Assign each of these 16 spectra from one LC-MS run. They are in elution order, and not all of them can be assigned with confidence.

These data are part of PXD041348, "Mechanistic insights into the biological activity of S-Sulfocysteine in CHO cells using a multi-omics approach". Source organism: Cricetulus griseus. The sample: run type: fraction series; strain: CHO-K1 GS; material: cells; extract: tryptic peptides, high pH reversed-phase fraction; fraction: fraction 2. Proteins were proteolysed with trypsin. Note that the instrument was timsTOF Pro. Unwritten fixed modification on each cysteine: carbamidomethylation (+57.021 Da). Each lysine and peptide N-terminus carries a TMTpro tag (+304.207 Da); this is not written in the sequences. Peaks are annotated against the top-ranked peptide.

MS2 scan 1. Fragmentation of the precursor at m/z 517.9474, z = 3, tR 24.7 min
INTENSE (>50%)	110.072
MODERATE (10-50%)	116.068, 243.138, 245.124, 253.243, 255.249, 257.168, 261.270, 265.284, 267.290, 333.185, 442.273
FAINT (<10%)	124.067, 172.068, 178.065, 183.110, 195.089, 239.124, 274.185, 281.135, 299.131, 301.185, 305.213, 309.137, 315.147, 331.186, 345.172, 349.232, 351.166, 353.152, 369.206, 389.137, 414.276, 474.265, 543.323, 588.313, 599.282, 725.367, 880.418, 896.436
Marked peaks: y(2) 274.19, y(4) 474.27, y(5) 588.31, y(6) 725.37, y(8) 896.44, b(1) 442.27, b(2) 543.32, a(1) 414.28, immonium H 110.07, whole tag 305.21
Proposed peptides:
1. HTINGHNAEVR (prob. 90%)

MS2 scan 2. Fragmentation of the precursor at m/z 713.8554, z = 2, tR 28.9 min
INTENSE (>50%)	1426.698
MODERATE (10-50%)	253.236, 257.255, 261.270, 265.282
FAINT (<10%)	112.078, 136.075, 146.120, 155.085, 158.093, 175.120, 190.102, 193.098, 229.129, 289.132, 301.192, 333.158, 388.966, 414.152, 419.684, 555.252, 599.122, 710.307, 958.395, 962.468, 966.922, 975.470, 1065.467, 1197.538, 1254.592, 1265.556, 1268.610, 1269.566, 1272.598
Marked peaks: y(1) 175.12, y(13) 1065.47, b(10) 975.47, y(1)-NH3 158.09, parent 1426.70, immonium Y 136.08
Proposed peptides:
1. GPGGSGGSGGYGGR (prob. 60%)

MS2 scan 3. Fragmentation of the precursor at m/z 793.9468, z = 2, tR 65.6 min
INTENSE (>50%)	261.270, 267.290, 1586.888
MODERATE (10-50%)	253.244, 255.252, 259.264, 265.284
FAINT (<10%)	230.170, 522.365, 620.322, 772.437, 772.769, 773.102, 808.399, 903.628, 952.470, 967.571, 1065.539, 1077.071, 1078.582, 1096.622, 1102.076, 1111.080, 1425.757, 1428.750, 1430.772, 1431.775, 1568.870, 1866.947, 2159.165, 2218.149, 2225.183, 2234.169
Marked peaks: y(2) 522.37, y(7) 967.57, y(8) 1096.62, b(3) 620.32, b(5) 808.40, b(7) 952.47, b(8) 1065.54, parent 1586.89
Proposed peptides:
1. ADESTGSIAK (prob. 75%)

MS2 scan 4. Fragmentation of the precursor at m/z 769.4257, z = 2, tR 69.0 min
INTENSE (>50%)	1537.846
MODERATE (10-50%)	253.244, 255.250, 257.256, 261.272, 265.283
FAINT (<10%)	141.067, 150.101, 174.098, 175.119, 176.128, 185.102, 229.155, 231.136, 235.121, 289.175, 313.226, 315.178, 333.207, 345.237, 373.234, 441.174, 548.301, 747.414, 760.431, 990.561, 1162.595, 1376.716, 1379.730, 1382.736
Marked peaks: y(1) 175.12, y(10) 990.56, y(12) 1162.60, b(3) 548.30, parent-H2O(2+) 760.43, parent 1537.85
Proposed peptides:
1. AGDGTTTATVLAR (prob. 70%)

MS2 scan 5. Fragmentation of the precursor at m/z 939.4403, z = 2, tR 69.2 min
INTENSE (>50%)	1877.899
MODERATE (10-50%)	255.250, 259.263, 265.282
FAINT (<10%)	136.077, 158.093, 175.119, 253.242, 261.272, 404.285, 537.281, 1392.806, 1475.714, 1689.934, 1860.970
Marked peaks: y(1) 175.12, y(4) 537.28, y(1)-NH3 158.09, immonium Y 136.08
Proposed peptides:
1. LVSCSNCTDYQAR (prob. 60%)

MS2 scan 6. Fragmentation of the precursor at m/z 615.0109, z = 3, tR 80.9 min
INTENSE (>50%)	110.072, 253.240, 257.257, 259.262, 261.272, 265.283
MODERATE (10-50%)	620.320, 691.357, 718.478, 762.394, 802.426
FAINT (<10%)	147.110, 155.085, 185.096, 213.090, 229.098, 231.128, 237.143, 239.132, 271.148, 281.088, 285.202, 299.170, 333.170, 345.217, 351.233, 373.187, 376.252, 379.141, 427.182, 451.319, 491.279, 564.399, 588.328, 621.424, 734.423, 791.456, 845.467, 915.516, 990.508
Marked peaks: y(1) 451.32, y(4) 734.42, y(5) 791.46, b(1) 376.25, b(3) 588.33, b(5) 802.43, b(6) 915.52, immonium H 110.07
Proposed peptides:
1. APDVDIHGPEGK (prob. 85%)

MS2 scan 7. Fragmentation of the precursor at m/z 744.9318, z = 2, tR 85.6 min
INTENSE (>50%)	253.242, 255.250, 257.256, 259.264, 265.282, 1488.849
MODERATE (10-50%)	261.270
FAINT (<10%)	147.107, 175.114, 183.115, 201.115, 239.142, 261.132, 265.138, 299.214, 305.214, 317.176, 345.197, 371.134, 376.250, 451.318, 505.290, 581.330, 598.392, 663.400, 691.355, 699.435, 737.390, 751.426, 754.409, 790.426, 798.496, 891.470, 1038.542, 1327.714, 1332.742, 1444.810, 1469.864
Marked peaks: y(1) 451.32, y(2) 598.39, y(3) 699.44, y(4) 798.50, b(1) 376.25, b(2) 505.29, b(4) 691.36, b(5) 790.43, b(6) 891.47, b(7) 1038.54, parent 1488.85, whole tag 305.21
Proposed peptides:
1. AEGEVTFK (prob. 90%)
Source protein: Endoplasmin (Hsp90b1, G3HQM6) | Taxon: Cricetulus griseus

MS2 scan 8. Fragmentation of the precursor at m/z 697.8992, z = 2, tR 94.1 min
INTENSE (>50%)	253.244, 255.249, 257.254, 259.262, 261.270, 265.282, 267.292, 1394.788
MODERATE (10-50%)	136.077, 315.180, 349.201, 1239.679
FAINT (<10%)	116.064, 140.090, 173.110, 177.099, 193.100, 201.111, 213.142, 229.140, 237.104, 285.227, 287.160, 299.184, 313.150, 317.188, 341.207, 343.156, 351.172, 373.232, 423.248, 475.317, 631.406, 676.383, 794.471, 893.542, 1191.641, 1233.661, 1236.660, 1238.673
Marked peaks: b(2) 475.32, b(4) 631.41, b(5) 794.47, b(6) 893.54, parent 1394.79, immonium Y 136.08
Proposed peptides:
1. GIVGYVETPR (prob. 45%)

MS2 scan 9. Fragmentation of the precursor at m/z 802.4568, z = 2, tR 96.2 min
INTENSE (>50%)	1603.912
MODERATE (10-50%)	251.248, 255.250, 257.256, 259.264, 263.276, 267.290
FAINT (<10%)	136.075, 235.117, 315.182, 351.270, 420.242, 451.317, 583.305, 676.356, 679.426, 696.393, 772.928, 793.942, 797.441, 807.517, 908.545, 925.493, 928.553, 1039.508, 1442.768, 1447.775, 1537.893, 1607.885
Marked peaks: y(1) 451.32, y(3) 679.43, y(5) 908.55, b(1) 420.24, b(2) 583.31, b(3) 696.39, b(4) 797.44, b(5) 925.49, parent-NH3(2+) 793.94, parent 1603.91, immonium Y 136.08
Proposed peptides:
1. DYLTQVEK (prob. 80%)

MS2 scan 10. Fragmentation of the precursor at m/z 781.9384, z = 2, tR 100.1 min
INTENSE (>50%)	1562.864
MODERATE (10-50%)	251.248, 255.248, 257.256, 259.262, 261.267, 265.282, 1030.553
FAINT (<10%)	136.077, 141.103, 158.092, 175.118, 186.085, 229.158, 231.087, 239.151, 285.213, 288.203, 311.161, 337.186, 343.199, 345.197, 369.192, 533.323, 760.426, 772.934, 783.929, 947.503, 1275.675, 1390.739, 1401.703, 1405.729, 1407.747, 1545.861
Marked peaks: y(1) 175.12, y(2) 288.20, y(10) 1030.55, b(2) 533.32, b(10) 1275.68, y(1)-NH3 158.09, parent-H2O(2+) 772.93, parent 1562.86
Proposed peptides:
1. IDPATATSVDLR (prob. 75%)

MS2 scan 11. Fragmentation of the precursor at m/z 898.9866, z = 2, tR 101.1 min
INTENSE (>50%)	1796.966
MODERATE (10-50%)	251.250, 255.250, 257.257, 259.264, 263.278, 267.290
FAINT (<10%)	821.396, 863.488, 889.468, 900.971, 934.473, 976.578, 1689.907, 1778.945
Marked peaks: y(4) 863.49, y(5) 976.58, b(5) 821.40, b(6) 934.47, parent 1796.97
Proposed peptides:
1. ASENDLPEWK (prob. 60%)

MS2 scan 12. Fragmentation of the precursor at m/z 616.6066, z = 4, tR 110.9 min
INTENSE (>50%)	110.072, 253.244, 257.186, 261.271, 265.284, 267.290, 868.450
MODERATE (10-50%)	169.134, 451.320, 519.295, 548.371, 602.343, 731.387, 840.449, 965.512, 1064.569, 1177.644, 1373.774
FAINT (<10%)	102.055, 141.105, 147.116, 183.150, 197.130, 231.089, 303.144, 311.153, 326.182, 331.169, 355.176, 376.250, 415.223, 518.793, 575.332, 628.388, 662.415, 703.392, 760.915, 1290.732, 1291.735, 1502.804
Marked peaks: y(1) 451.32, y(2) 548.37, y(3) 662.42, b(1) 376.25, b(3) 602.34, b(4) 731.39, b(5) 868.45, b(6) 965.51, b(7) 1064.57, b(8) 1177.64, b(9) 1290.73, b(11)(2+) 760.92, b(10)-H2O 1373.77, b(11)-H2O 1502.80, a(4) 703.39, a(5) 840.45, immonium E 102.06, immonium H 110.07, b(9) iso1 1291.74
Proposed peptides:
1. APEEHPVLLTEAPLNPK (prob. 99%)

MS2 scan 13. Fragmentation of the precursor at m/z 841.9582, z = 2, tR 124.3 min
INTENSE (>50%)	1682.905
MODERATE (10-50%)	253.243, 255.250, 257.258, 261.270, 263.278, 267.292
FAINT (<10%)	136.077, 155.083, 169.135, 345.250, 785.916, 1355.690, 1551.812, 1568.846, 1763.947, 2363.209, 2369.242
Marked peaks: b(8) 1355.69, b(10) 1551.81, parent 1682.91, immonium Y 136.08
Proposed peptides:
1. YESLELCRPVL (prob. 60%)

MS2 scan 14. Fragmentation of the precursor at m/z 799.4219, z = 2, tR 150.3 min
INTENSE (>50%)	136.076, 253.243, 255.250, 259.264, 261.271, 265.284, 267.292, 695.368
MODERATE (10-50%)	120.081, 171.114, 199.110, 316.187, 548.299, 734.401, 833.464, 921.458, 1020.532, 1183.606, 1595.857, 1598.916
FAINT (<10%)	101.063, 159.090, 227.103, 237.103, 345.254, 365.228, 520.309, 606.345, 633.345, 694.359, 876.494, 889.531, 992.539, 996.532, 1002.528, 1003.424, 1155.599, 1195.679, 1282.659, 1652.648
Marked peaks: y(3) 316.19, b(2) 548.30, b(3) 695.37, b(5) 921.46, b(6) 1020.53, b(7) 1183.61, b(8) 1282.66, b(6)-H2O 1002.53, a(2) 520.31, a(6) 992.54, a(7) 1155.60, immonium F 120.08, immonium Y 136.08
Proposed peptides:
1. DQFPEVYVPTV (prob. 99%)

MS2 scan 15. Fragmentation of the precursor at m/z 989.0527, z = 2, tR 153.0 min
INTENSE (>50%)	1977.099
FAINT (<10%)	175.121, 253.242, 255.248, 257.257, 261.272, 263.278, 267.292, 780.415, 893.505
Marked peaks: y(1) 175.12, b(5) 780.42, b(6) 893.51, parent 1977.10
Proposed peptides:
1. AEAGFLPETELLNLR (prob. 60%)

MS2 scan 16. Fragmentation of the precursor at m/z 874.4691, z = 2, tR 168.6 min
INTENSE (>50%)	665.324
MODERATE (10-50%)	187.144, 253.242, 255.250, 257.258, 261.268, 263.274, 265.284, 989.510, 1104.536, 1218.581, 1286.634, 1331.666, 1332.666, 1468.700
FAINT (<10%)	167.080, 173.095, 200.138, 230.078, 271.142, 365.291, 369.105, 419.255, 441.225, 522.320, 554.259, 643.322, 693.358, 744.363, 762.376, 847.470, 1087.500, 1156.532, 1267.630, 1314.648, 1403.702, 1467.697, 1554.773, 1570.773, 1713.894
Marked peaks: b(1) 419.26, b(3) 665.32, b(4) 762.38, b(6) 989.51, b(7) 1104.54, b(8) 1218.58, b(9) 1331.67, b(4)-H2O 744.36, b(7)-NH3 1087.50, b(9)-NH3 1314.65, internal PLNDN 554.26, b(9) iso1 1332.67
Proposed peptides:
1. NMDPLNDNIATLL (prob. 99%)